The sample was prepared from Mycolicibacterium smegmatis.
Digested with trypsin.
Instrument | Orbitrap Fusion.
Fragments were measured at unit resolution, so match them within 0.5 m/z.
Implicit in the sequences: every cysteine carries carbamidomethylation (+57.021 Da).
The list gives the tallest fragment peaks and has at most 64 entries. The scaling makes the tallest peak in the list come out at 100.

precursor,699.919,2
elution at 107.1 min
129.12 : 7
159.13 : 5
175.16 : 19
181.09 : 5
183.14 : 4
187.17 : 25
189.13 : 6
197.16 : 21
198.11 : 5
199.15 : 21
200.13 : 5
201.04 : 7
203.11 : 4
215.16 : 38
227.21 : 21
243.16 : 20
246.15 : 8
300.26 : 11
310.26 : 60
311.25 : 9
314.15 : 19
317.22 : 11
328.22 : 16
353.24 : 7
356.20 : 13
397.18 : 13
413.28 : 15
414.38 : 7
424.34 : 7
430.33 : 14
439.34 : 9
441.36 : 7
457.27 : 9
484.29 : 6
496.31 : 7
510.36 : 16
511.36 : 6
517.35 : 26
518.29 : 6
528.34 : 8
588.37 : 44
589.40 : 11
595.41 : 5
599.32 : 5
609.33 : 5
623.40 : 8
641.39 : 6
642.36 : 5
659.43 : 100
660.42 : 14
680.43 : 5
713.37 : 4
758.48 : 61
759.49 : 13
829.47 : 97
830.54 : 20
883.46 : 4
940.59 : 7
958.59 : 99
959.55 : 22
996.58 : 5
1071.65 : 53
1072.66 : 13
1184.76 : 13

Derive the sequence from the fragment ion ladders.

The precursor sits at m/z 699.919 with charge 2+, so the neutral mass is 1397.823 Da.

y series, C-terminal residue first, counted from water plus a proton (19.018):
y1 175.16: +156.14 = R
y2 246.15: +70.99 = A
y3 317.22: +71.07 = A
y4 430.33: +113.11 = L/I
y5 517.35: +87.02 = S
y6 588.37: +71.02 = A
y7 659.43: +71.06 = A
y8 758.48: +99.05 = V
y9 829.47: +70.99 = A
y10 958.59: +129.12 = E
y11 1071.65: +113.06 = L/I
y12 1184.76: +113.11 = L/I
MH+ exceeds the last y ion by 214.07, corresponding to a gap that may be D + V, or L/I + T (this step gives no order)

b ladder, starting at 1.007 for a proton, read from the N-terminus:
b2 215.16: +214.15 = a gap that may be D + V, or L/I + T (this step gives no order)
b3 328.22: +113.06 = L/I
b4 441.36: +113.14 = L/I

Sequence with mass gaps: <214.15>LLEAVAASLAAR. Each L may be isoleucine.

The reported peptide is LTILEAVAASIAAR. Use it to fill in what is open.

LT weighs 214.132, for the gap of 214.15.
Total: 1397.824 Da calculated, 1397.823 Da from the precursor.

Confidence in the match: almost certain
Marked peaks:
- 175.16: y1
- 187.17: a2
- 197.16: b2-H2O
- 215.16: b2
- 246.15: y2
- 300.26: a3
- 310.26: b3-H2O
- 317.22: y3
- 328.22: b3
- 413.28: y4-NH3 or a4
- 424.34: b4-NH3
- 430.33: y4
- 441.36: b4
- 517.35: y5
- 518.29: y5 isotope
- 588.37: y6
- 589.40: y6 isotope
- 623.40: b6-H2O
- 659.43: y7
- 660.42: y7 isotope
- 758.48: y8
- 759.49: y8 isotope
- 829.47: y9
- 830.54: y9 isotope
- 940.59: y10-H2O
- 958.59: y10
- 959.55: y10 isotope
- 1071.65: y11
- 1072.66: y11 isotope
- 1184.76: y12